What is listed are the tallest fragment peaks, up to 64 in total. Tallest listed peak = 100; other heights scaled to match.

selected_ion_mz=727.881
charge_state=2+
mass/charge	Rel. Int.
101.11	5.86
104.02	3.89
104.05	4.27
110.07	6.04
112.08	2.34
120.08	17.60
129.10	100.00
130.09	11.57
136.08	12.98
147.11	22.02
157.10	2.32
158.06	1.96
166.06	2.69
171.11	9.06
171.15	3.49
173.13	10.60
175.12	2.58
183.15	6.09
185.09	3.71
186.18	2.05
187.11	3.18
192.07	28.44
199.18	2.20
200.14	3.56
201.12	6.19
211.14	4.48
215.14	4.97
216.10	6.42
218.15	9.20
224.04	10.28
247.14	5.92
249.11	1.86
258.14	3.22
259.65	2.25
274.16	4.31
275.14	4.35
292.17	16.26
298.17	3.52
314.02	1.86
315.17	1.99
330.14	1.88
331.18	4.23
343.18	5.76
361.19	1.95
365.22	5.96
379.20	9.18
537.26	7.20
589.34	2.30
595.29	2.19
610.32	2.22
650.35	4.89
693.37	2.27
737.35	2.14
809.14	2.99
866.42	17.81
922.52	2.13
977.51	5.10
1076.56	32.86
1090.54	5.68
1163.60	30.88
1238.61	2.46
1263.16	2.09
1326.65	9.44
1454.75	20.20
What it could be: {"KYSPISELGDFAK": "99%"}
Modified residues: none; Elemental formula: C67H103N15O21; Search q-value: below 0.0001; Species: Bacillus subtilis; Residues whose order the peaks leave open: P4-I5, S6-E7, G9-D10
Interpreted peaks: 101.11 = a1, 120.08 = imm F, 129.10 = y1-H2O, 130.09 = y1-NH3, 136.08 = imm Y, 147.11 = y1, 157.10 = internal SP-CO, 171.11 = internal LG, 183.15 = internal PI-CO, 185.09 = internal SP, 200.14 = y2-H2O, 201.12 = y2-NH3, 211.14 = internal PI, 218.15 = y2, 274.16 = b2-H2O, 275.14 = b2-NH3, 292.17 = b2, 298.17 = internal SPI, 361.19 = b3-H2O, 365.22 = y3, 379.20 = b3, 537.26 = y5, 589.34 = b5, 650.35 = y6, 866.42 = y8, 1076.56 = y10, 1090.54 = b10, 1163.60 = y11, 1326.65 = y12, 1454.75 = precursor

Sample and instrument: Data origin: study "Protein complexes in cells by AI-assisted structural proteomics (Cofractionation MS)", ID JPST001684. Taxon: Bacillus subtilis subsp. subtilis str. 168. Protease used: trypsin. Tandem mass spectra were obtained on Q Exactive.